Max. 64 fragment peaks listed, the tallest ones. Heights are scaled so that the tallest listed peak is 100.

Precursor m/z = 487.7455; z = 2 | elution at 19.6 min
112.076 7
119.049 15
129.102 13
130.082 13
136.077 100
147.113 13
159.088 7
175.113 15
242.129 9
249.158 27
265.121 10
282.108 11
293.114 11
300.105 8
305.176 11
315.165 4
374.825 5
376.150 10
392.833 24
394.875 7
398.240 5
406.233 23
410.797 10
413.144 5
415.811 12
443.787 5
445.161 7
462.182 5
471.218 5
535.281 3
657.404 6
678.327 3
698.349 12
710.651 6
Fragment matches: 147.113 is y1 +K, 305.176 is y3 +SA, 406.233 is y4 +T, 535.281 is y5 +E, 698.349 is y6 +Y, 129.102 is y1-H2O, 249.158 is a2, 265.121 is internal YE-CO, 293.114 is internal YE, 136.077 is imm. Y
ID: YIYETSAK
Conf.: firm
PTMs: none; Elemental formula: C45H67N9O15; Intensity explained: 52%; Cleavages seen: 5 of 7; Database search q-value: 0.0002; From protein: methylmalonate-semialdehyde dehydrogenase (CoA acylating) (Cgl0160, Q8NTZ1); Location: 235-242; Taxon: Corynebacterium glutamicum; Precursor neutral mass: 973.476 Da; Stretches of unproven order: Y1-I2, S6-A7

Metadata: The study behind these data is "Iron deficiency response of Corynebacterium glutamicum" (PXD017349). Source organism: Corynebacterium glutamicum ATCC 13032. The protein sample was treated with trypsin for digestion. What were the spectra measured on? TripleTOF 6600.